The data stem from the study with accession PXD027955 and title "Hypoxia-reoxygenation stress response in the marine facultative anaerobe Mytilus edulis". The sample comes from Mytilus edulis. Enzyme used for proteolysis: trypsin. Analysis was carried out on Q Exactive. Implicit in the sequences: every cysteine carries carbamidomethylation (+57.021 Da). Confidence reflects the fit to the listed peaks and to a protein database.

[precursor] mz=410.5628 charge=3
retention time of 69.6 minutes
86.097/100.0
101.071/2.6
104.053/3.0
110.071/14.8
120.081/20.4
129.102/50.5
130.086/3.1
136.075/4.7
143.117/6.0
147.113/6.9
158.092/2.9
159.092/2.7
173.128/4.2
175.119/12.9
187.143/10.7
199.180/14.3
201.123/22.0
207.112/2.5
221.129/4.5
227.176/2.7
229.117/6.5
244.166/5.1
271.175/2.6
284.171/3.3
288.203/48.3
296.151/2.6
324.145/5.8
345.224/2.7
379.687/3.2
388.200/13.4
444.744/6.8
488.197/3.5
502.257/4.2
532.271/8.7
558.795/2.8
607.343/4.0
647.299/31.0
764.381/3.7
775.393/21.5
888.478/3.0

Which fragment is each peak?
mz,ion
175.119,y1
288.203,y2
532.271,y4
647.299,y5
775.393,y6
388.200,y6^2
888.478,y7
444.744,y7^2
502.257,y8^2
558.795,y9^2
227.176,b2
158.092,y1-NH3
271.175,y2-NH3
379.687,y6-NH3^2
199.180,a2
201.123,internal LD-CO
229.117,internal LD
488.197,internal KDED
86.097,immonium L/I

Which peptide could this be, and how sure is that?
ILDIKDEDLR (almost certain, 99%)

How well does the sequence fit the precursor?
Calculated m/z: 410.5627; error: +0.2 ppm.